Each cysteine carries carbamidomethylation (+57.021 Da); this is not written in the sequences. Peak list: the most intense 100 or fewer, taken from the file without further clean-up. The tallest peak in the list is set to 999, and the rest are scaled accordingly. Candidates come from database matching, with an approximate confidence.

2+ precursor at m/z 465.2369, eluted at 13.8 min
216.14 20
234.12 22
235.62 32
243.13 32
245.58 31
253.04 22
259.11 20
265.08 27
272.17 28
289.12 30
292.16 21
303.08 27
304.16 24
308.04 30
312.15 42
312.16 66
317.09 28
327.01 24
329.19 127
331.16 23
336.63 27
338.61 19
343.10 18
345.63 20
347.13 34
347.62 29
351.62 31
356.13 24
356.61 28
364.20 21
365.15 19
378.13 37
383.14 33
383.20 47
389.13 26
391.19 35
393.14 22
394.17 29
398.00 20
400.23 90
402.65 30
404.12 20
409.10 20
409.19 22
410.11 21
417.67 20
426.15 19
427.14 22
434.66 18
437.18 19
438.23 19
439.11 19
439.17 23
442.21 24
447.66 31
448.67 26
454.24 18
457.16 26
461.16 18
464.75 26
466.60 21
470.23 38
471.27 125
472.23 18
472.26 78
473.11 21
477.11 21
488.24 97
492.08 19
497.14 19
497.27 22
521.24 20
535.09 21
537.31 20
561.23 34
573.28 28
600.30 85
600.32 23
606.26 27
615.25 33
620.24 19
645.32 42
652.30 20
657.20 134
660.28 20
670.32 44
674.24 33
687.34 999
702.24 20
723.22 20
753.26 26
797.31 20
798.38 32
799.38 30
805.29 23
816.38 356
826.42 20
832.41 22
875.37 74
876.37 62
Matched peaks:
272.17,y2 +PR
329.19,y3 +G
400.23,y4 +A
471.27,y5 +A
600.30,y6 +E
687.34,y7 +S
816.38,y8 +E
243.13,b2 +IE
312.16,y3-NH3
383.20,y4-NH3
454.24,y5-NH3
670.32,y7-NH3
798.38,y8-H2O
312.15,b3-H2O
472.26,y5 13C
799.38,y8-H2O 13C
Interpretation: IESEAAGPR (99%)
Formula: C38H64N12O15 | Calculated monoisotopic mass: 928.4614 Da | Intensity explained: 49% | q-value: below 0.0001 | Protein match: Localization factor PodJL (podJ, B8GXA0) | Organism: Caulobacter vibrioides | Neutral mass: 928.459 Da | Residues whose order the peaks leave open: P8-R9

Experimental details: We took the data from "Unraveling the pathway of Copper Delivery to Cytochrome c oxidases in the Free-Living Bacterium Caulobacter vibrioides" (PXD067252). The sample comes from Caulobacter vibrioides NA1000. Experimental condition: strain: NA1000; material: whole cells. The sample was digested using trypsin. Recorded on timsTOF Pro.